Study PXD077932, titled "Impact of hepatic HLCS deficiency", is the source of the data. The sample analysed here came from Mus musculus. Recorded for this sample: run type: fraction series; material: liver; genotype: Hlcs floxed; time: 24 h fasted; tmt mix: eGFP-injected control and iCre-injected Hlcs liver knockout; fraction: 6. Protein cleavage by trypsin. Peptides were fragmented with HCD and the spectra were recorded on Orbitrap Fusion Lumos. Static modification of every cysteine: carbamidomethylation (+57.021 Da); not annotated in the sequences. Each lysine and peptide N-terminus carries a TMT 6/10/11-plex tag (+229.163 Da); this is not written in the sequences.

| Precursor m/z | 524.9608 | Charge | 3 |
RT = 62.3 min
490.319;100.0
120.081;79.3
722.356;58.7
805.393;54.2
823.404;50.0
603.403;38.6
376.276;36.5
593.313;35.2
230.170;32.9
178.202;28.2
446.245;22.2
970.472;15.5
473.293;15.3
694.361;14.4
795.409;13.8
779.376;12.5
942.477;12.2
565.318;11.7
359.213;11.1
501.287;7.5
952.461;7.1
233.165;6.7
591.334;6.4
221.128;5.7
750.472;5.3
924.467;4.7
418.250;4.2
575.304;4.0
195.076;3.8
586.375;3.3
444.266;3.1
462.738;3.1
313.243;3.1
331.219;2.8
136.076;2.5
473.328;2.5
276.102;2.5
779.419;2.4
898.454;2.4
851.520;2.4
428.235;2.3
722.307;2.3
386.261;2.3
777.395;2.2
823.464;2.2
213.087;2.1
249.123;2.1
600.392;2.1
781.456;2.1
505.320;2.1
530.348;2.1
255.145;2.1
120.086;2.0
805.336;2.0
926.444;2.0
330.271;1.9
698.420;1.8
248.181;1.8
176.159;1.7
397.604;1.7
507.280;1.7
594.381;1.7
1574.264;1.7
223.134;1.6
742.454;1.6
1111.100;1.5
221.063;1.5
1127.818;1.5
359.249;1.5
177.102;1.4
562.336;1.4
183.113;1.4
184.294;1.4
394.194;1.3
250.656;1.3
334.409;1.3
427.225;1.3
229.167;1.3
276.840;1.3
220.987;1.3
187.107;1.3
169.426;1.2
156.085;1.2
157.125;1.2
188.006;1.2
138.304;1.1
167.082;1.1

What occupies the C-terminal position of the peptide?
That is lysine (K).

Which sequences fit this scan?
ESFETFINK
ID confidence: 99%
Close rivals: -

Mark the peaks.
- 376.276: y1
- 490.319: y2
- 603.403: y3
- 750.472: y4
- 851.520: y5
- 359.213: b1
- 446.245: b2
- 593.313: b3
- 722.356: b4
- 823.404: b5
- 970.472: b6
- 359.249: y1-NH3
- 473.293: y2-NH3
- 586.375: y3-NH3
- 428.235: b2-H2O
- 575.304: b3-H2O
- 805.393: b5-H2O
- 952.461: b6-H2O
- 331.219: a1
- 418.250: a2
- 565.318: a3
- 694.361: a4
- 795.409: a5
- 942.477: a6
- 221.128: int(TF-CO)
- 249.123: int(TF)
- 120.081: immonium F
- 230.170: tag ion

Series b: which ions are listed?
b1, b2, b3, b4, b5 and b6.

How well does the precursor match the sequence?
The m/z calculates to 524.9606, so the error is +0.3 ppm.

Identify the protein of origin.
Cullin-4A (Cul4a, Q3TCH7), residues 392 to 400.